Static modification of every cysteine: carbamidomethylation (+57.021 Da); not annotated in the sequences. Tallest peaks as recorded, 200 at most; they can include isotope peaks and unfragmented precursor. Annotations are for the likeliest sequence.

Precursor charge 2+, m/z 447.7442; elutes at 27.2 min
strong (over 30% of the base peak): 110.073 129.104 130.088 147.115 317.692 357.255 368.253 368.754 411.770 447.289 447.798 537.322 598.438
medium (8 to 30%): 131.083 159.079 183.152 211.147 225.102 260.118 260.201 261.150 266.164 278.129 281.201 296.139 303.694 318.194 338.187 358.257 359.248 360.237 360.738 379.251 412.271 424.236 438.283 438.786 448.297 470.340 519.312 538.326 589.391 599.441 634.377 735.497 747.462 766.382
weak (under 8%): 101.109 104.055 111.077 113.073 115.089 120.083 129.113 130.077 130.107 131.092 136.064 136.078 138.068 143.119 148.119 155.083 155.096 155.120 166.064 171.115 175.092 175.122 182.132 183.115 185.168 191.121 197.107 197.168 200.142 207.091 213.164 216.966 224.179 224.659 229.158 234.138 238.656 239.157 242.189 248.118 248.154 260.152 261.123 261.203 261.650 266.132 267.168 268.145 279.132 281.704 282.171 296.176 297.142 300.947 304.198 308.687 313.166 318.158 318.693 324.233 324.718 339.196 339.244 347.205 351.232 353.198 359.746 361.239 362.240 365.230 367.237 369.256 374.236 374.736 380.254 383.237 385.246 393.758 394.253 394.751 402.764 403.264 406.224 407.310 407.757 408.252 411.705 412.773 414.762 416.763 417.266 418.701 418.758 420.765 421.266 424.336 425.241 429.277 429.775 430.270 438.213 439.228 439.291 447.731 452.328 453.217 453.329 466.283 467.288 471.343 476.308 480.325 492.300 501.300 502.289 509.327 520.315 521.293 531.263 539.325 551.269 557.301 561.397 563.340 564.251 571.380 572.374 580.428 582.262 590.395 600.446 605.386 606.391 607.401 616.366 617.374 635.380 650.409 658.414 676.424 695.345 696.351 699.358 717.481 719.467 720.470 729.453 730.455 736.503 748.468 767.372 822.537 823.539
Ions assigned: no ion series assigned
Assignment: none found
Observed mass: 893.474 Da

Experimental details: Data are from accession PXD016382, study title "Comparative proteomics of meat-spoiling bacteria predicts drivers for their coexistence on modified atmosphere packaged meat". Sample details: material: bacterial cells; medium: meat simulation medium; time: exponential growth phase. The proteins had been digested by trypsin. Recorded with HCD fragmentation (instrument: Q Exactive HF-X).